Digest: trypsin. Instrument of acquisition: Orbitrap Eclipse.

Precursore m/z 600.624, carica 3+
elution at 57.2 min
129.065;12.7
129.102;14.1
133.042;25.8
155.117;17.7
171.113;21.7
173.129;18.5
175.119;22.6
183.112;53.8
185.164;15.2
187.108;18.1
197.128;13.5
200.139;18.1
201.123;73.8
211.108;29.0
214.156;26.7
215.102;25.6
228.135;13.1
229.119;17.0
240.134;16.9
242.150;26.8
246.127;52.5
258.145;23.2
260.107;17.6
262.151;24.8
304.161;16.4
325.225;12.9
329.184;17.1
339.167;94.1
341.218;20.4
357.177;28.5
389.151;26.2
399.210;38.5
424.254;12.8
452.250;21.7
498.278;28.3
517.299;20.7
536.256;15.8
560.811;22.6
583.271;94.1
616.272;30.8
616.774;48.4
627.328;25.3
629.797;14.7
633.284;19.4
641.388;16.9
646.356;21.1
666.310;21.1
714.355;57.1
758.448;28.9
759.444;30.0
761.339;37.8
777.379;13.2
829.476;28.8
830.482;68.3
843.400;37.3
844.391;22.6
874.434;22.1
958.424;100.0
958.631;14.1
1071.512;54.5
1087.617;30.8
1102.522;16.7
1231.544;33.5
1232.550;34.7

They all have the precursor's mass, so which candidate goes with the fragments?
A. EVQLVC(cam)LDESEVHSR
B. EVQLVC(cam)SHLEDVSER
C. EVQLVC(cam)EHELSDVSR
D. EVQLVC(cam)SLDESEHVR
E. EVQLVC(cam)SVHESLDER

Choice A, EVQLVC(cam)LDESEVHSR. Matching b and y ions: 14 for A, 8 for B, 8 for C, 8 for D and 8 for E.

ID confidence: firm
Peak labels: immonium C(cam) (133.042), y1 (175.119), internal-VQ-CO (200.139), a2 (201.123), b2-H2O (211.108), internal-QL-CO (214.156), internal-VQ (228.135), b2 (229.119), internal-QL (242.150), internal-VC(cam) (260.107), y2 (262.151), a3 (329.184), b3-H2O (339.167), internal-VQL (341.218), b3 (357.177), internal-C(cam)LD (389.151), y3 (399.210), b4-H2O (452.250), y4 (498.278), y9^2 (536.256), y10^2 (616.272), y5 (627.328), y6 (714.355), b13-NH3^2 (761.339), y13-H2O^2 (777.379), y7 (843.400), y8 (958.424), y9 (1071.512), y10 (1231.544), y10 13C (1232.550)